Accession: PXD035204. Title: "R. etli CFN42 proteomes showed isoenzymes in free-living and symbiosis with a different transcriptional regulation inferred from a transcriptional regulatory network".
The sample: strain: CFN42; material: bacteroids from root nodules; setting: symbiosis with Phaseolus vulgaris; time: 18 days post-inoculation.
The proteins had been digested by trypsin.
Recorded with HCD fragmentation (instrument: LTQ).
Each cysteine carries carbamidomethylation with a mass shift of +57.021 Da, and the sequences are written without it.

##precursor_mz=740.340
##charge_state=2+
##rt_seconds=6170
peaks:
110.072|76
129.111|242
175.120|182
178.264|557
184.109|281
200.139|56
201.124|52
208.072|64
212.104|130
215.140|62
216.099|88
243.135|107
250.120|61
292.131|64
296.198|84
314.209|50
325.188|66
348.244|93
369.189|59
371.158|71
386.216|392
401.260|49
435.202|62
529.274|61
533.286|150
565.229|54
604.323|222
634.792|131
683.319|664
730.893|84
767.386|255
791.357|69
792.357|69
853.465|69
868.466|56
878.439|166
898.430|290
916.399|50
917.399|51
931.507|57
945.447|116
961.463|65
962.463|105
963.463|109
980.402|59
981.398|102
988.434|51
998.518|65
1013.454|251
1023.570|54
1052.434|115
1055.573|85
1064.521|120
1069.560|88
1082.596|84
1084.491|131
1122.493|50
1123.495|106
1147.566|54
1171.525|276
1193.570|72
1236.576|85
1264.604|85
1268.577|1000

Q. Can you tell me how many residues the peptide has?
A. 14 amino acid residues.

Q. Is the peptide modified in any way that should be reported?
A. None to report.

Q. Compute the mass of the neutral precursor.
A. 1478.665 Da, which is the difference m/z − 1.00728 multiplied by 2.

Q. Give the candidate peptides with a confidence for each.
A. {"NPPSADMYAFPGGR": "confident, 99%"}

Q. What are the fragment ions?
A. 175.120 [y_1], 386.216 [y_4], 533.286 [y_5], 604.323 [y_6], 767.386 [y_7], 898.430 [y_8], 1013.454 [y_9], 1084.491 [y_10], 1171.525 [y_11], 1268.577 [y_12], 634.792 [y_12^2], 683.319 [y_13^2], 212.104 [b_2], 369.189 [y_4-NH3], 292.131 [b_3-NH3], 565.229 [b_6-NH3], 184.109 [a_2], 371.158 [int(PSAD)]

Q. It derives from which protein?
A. ADP-ribose pyrophosphatase protein, mutT/nudiX family (RHE_CH01407, Q2KAC6), residues 74 to 87.